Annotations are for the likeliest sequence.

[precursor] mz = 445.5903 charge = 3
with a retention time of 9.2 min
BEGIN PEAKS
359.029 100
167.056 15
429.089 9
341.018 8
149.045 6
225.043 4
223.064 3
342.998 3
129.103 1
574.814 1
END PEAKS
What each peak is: y1-H2O at 129.103
Top hit: QGQPAVVSGVHKK
Certainty: uncertain, 60%
Also possible: nothing close
Measured neutral mass: 1333.749 Da

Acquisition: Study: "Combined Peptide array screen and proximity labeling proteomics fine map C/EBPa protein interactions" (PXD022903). The sample under study is from Homo sapiens. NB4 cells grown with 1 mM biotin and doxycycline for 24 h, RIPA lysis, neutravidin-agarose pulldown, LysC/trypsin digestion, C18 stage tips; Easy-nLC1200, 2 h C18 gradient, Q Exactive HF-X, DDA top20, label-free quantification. Experimental condition: strain: NB4; material: cells; extract: neutravidin pulldown of biotinylated proteins; method: BioID, label-free DDA, Q Exactive HF-X. Digestion: trypsin. Fragmentation by HCD.